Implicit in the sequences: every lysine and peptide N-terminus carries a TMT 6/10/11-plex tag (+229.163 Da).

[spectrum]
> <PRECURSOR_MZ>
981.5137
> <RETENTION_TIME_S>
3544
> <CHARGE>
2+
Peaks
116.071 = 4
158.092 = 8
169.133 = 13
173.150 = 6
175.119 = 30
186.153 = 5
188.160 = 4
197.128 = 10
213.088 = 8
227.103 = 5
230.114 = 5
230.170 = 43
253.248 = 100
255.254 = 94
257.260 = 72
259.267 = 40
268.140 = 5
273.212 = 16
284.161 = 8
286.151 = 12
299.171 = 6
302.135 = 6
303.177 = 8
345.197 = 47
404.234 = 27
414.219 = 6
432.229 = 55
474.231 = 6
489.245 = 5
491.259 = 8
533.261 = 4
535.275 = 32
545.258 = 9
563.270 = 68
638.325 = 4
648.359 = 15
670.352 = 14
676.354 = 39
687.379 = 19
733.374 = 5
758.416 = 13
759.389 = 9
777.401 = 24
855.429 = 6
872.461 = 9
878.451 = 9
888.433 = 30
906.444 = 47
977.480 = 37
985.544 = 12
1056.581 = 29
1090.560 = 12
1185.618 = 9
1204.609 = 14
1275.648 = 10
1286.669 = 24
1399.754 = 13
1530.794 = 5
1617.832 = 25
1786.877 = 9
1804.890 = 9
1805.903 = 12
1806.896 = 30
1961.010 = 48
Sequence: DSMITEALNAPVSTQR
Estimated confidence: 0.99
Mods: only the fixed ones
Calculated monoisotopic mass: 1961.0091 Da
Bonds covered: 13 of 15
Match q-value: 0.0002
Protein: Peroxygenase (KIW84_063752, A0A9D4W9R0)
Order taken from the database: P11-V12, S13-T14
Annotated peaks:
y_1-NH3 158.09
internal PV-CO 169.13
y_1 175.12
internal PV 197.13
internal TQ 230.11
cleaved tag 230.17
internal PVS 284.16
y_2-NH3 286.15
internal ALN 299.17
internal TEA 302.14
y_2 303.18
b_1 345.20
a_2 404.23
b_2-H2O 414.22
b_2 432.23
y_4-NH3 474.23
y_4 491.26
a_3 535.28
b_3-H2O 545.26
b_3 563.27
a_4 648.36
y_6-NH3 670.35
b_4 676.35
y_6 687.38
y_7 758.42
b_5-H2O 759.39
b_5 777.40
y_8-NH3 855.43
y_8 872.46
a_6 878.45
b_6-H2O 888.43
b_6 906.44
b_7 977.48
y_9 985.54
y_10 1056.58
b_8 1090.56
y_11 1185.62
b_9 1204.61
b_10 1275.65
y_12 1286.67
y_13 1399.75
y_14 1530.79
y_15 1617.83

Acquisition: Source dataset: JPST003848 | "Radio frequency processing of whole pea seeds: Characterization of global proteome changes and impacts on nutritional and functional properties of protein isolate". Organism(s): Lathyrus oleraceus subsp. oleraceus. Sample details: material: seed protein isolate. The protease here was trypsin. Data acquired on Q Exactive.